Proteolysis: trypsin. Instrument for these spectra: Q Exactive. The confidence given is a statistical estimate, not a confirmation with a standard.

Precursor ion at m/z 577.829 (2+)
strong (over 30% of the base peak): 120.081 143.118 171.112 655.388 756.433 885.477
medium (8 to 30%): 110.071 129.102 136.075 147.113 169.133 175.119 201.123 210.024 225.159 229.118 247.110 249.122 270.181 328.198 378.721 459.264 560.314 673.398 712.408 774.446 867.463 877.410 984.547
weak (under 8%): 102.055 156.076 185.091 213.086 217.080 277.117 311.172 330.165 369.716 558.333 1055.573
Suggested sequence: VAVETPVNLGR (confidence 0.99)
Elemental formula: C50H87N15O16
Bond coverage: 8 of 10
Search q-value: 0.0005
Measured neutral mass: 1153.643 Da
Interpreted peaks: y6+ = 655.388; b2+ = 171.112; y8+ = 885.477; y7+ = 756.433; a2+ = 143.118; y9+ = 984.547; y8-H2O+ = 867.463; int. VE = 229.118; y1+ = 175.119; int. VE-CO = 201.123; y4+ = 459.264; b3+ = 270.181; y6++ = 328.198; y7++ = 378.721; y7-H2O++ = 369.716; y10+ = 1055.573; int. VET = 330.165; int. PVN = 311.172; immonium E = 102.055; y5+ = 558.333